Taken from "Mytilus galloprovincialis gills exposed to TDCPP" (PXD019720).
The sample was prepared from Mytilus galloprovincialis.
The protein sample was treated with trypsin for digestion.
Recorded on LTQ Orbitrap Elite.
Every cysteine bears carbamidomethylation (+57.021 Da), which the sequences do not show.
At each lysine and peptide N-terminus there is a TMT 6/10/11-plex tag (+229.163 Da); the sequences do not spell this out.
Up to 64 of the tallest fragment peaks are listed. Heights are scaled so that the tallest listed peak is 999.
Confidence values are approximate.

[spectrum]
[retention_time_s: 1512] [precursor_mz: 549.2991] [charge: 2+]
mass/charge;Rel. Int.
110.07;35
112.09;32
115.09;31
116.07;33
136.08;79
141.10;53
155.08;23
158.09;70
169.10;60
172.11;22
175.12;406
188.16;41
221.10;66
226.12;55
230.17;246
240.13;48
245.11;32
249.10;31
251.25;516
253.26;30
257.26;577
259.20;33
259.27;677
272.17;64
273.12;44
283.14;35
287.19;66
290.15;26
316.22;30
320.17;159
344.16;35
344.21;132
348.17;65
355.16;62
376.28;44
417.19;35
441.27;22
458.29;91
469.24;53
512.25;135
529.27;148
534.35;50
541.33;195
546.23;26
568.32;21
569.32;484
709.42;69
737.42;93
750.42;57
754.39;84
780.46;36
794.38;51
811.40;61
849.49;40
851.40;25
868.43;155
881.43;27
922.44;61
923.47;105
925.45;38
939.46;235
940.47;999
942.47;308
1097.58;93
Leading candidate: GGPQPAADR (0.99)
Mods: only the fixed ones
Calculated monoisotopic mass: 1096.5828 Da
Mass error: +0.8 ppm
Bond coverage: 7 of 8
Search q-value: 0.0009
From protein: peptidylprolyl isomerase (MGAL_10B080639, A0A8B6CW12)
Neutral mass: 1096.584 Da
Order taken from the database: P5-A6
Annotation:
569.32 → b4+
175.12 → y1+
230.17 → intact tag
541.33 → a4+
529.27 → y5+
512.25 → y5-NH3+
344.21 → b2+
737.42 → b6+
754.39 → y7+
158.09 → y1-NH3+
709.42 → a6+
287.19 → b1+
355.16 → int. PAAD
811.40 → y8+
794.38 → y8-NH3+
240.13 → int. PAA
273.12 → y2-NH3+
283.14 → int. GPQ
344.16 → y3-NH3+
259.20 → a1+
112.09 → imm. R-NH3
316.22 → a2+
290.15 → y2+
441.27 → b3+